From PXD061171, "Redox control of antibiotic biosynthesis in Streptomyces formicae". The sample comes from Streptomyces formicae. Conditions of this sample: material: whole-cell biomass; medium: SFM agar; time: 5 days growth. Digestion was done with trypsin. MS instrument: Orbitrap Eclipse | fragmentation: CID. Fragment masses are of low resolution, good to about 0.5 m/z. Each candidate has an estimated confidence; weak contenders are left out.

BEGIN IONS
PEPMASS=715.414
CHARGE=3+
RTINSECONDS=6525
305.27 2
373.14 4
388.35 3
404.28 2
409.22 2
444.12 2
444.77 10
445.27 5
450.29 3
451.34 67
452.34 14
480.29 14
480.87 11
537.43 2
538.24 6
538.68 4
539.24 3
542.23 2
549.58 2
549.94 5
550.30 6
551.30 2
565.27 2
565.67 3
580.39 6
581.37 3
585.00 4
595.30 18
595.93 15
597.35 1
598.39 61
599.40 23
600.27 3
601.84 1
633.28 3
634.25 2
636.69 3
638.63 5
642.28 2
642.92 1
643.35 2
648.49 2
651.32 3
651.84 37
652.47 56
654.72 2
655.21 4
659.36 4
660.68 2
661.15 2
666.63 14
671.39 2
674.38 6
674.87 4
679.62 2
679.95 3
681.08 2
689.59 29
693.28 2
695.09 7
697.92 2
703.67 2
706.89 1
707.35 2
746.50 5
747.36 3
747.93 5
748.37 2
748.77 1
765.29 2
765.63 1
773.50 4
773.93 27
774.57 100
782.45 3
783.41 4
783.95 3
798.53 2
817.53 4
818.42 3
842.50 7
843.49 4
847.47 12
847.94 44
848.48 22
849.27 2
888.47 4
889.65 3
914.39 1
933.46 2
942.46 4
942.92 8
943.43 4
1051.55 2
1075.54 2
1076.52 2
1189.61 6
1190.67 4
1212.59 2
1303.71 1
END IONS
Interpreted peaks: 451.34 [y_1 +K(+304.21)], 598.39 [y_2 +F], 842.50 [y_4 +ML], 633.28 [b_3 +(+304.21)-NTL], 746.50 [b_4 +L], 817.53 [b_5 +A], 888.47 [b_6 +A], 444.77 [b_6^2], 480.29 [b_7^2 +A], 1189.61 [b_9 +DD], 595.30 [b_9^2], 651.84 [b_10^2 +L], 773.93 [b_12^2 +ML], 847.94 [b_13^2 +F], 580.39 [y_2-H2O], 452.34 [y_1 iso1], 599.40 [y_2 iso1], 747.36 [b_4 iso1], 818.42 [b_5 iso1], 843.49 [y_4 iso1], 889.65 [b_6 iso1], 1190.67 [b_9 iso1]
Assignment: (+304.21)-NTLLAAADDLMLFK(+304.21)
Assignment confidence: 99%
Modifications: a TMTpro tag on the N-terminus and a TMTpro tag on K14
Chemical formula: C85[13C]14H164N18[15N]4O27S
Calculated mass: 2143.2208 Da
Bond coverage: 9 of 13
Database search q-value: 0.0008
Observed mass: 2143.220 Da